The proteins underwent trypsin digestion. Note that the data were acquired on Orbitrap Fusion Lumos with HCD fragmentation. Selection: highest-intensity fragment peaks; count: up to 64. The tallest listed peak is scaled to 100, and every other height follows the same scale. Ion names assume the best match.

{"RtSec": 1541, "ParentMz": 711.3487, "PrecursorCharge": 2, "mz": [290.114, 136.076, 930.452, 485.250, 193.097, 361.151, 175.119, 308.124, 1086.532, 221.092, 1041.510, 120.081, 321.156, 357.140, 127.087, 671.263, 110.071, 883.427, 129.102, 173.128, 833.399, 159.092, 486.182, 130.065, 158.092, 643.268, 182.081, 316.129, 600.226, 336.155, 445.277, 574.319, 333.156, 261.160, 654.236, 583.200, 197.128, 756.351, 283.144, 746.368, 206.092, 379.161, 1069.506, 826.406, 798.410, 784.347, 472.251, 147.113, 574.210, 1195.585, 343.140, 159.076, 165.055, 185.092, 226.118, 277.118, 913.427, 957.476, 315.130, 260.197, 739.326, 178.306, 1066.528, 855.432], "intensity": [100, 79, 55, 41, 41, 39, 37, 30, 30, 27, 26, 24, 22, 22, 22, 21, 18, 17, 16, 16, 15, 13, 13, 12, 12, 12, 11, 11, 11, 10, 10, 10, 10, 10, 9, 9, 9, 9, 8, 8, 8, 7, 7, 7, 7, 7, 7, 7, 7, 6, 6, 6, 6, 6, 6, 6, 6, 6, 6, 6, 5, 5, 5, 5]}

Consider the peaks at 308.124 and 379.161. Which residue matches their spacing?
It works out to 71.037, which fits alanine (A) (residue mass 71.037).

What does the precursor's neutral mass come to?
Neutral mass = 2 × (m/z − 1.00728) = 1420.683 Da.

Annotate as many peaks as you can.
y1 +K at 147.113 | y2 +L at 260.197 | y4 +NA at 445.277 | y5 +E at 574.319 | y7 +GD at 746.368 | y8 +S at 833.399 | y9 +P at 930.452 | b2 +GY at 221.092 | b3 +S at 308.124 | b4 +A at 379.161 | y1-H2O at 129.102 | y9-NH3 at 913.427 | b3-H2O at 290.114 | b4-H2O at 361.151 | a2 at 193.097 | int. SA at 159.076 | int. PS at 185.092 | int. ENA at 315.130 | int. PSGD at 357.140 | int. PSGDE at 486.182 | int. PSGDEN at 600.226 | immonium Y at 136.076

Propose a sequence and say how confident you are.
GYSAIPSGDENALK (confidence 99%)

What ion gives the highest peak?
You are looking at b3-H2O at m/z 290.114, which corresponds to the first 3 residues (GYS), charge 1+ after loss of water.

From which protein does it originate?
Cathepsin L1-like (O3P69_019055, A0AAW0T869), residues 229 to 242.

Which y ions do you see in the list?
y1, y2, y4, y5, y7, y8 and y9.

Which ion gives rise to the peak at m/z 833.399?
The ion at m/z 833.399 is y8, corresponding to the last 8 residues (SGDENALK), charge 1+.